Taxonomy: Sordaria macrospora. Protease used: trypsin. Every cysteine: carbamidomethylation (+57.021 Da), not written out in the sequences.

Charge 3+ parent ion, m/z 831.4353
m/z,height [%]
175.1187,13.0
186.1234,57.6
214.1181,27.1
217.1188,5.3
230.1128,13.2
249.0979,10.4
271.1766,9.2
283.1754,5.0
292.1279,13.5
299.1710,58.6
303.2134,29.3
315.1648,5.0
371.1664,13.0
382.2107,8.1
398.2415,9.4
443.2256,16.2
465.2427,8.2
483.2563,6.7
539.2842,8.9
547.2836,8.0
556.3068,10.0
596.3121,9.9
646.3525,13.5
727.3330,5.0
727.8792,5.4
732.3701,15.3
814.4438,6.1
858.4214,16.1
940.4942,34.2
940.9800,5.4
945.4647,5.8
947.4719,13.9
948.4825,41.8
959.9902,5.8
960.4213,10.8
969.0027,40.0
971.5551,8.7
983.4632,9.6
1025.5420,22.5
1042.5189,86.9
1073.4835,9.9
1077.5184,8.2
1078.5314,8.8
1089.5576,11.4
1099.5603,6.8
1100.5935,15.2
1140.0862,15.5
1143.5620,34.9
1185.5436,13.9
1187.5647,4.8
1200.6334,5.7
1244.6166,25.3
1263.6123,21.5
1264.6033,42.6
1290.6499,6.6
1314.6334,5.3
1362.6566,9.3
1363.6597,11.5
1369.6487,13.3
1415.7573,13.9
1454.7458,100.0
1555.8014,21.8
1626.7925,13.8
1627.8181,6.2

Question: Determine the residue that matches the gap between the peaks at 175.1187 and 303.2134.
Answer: A gap of 128.0947 fits lysine (K), residue mass 128.0950.

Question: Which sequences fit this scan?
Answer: NVTGALGPGVATPLTTPSPDVEDKR
Confidence: 99%
Alternative assignments: nothing close

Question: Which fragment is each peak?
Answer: 175.1187 y1, 186.1234 a2, 214.1181 b2, 230.1128 int. TGA, 299.1710 int. GALG, 303.2134 y2, 315.1648 b3, 443.2256 b5, 539.2842 b6-17, 547.2836 y4, 556.3068 b6, 596.3121 b7-17, 646.3525 y5, 727.8792 y13^2, 858.4214 y7, 940.4942 y18^2, 945.4647 y8, 959.9902 y19-18^2, 969.0027 y19^2, 1025.5420 y20^2, 1042.5189 y9, 1089.5576 y22^2, 1140.0862 y23^2, 1143.5620 y10, 1244.6166 y11, 1454.7458 y13, 1555.8014 y14

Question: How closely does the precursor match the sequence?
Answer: The calculated m/z is 831.4379, so the error is -3.1 ppm.

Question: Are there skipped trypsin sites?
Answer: The chain stayed uncut after K24, which makes 1.